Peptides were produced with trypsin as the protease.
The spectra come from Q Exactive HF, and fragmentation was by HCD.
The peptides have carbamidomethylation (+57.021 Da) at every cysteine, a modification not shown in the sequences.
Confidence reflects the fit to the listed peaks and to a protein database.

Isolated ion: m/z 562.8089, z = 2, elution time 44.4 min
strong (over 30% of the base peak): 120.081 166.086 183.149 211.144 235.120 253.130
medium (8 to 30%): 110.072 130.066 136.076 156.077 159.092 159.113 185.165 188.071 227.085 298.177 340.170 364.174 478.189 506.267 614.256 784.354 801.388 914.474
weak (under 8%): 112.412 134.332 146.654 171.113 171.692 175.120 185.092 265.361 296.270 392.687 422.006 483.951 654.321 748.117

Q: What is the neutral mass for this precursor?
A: It is 1123.603 Da, since (m/z − 1.00728) × 2 gives that value.

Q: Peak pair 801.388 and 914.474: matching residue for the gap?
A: Spacing 113.086 -> leucine or isoleucine (L/I), residue mass 113.084.

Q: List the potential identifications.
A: LPIFSGSGLPH
Conf.: 99%
Alternatives: none in contention

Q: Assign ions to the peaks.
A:
m/z 156.077: y(1)
m/z 253.130: y(2)
m/z 654.321: y(7)
m/z 801.388: y(8)
m/z 914.474: y(9)
m/z 506.267: y(10)++
m/z 211.144: b(2)
m/z 235.120: y(2)-H2O
m/z 183.149: a(2)
m/z 171.113: int. GL
m/z 110.072: Imm-H
m/z 120.081: Imm-F

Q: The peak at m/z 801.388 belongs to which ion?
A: The peak at m/z 801.388 comes from y(8), that is, the last 8 residues (FSGSGLPH), charge 1+.

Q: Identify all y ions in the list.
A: y1, y2, y7, y8, y9 and y10.